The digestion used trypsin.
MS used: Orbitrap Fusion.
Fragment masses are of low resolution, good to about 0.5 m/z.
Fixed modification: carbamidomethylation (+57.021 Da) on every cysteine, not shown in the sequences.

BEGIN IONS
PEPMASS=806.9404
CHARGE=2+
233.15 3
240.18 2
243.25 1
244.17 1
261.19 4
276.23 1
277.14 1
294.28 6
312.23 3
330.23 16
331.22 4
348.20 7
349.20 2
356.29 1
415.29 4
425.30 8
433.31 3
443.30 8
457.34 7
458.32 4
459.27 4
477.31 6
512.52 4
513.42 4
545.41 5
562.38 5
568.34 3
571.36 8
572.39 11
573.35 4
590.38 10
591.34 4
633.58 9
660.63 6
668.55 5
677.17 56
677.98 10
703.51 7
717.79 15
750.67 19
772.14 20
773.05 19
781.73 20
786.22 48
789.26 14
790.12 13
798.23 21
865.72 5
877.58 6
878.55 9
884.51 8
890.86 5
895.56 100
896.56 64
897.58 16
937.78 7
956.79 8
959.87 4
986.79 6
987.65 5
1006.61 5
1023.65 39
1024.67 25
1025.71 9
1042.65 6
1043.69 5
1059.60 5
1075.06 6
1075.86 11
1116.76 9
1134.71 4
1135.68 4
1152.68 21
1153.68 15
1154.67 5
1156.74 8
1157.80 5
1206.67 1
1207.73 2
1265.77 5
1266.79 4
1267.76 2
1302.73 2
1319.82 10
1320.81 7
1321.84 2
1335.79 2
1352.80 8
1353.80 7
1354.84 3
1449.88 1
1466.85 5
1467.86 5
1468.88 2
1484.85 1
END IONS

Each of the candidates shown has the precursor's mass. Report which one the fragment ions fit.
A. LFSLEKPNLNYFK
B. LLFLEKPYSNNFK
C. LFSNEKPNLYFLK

A, namely LFSLEKPNLNYFK. Ion types: b and y; matched: 21 for A, 6 for B and 12 for C.

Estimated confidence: very high, 99%
Fragment assignments: a2 = 233.15, b2-H2O = 243.25, b2 = 261.19, y2-H2O = 276.23, y2 = 294.28, b3-H2O = 330.23, b3 = 348.20, a4 = 433.31, b4-H2O = 443.30, y3 = 457.34, y8++ = 512.52, a5 = 562.38, y4 = 571.36, b5-H2O = 572.39, b5 = 590.38, b5 isotope = 591.34, y10++ = 633.58, y11++ = 677.17, y12++ = 750.67, prec-H2O++ = 798.23, y7-NH3 = 878.55, y7 = 895.56, y7 isotope = 896.56, y8-NH3 = 1006.61, y8 = 1023.65, b9 = 1042.65, y9-H2O = 1134.71, y9-NH3 = 1135.68, y9 = 1152.68, y9 isotope = 1153.68, b10 = 1156.74, b10 isotope = 1157.80, y10 = 1265.77, y10 isotope = 1266.79, b11-NH3 = 1302.73, b11 = 1319.82, b11 isotope = 1320.81, y11-NH3 = 1335.79, y11 = 1352.80, y11 isotope = 1353.80, b12 = 1466.85, b12 isotope = 1467.86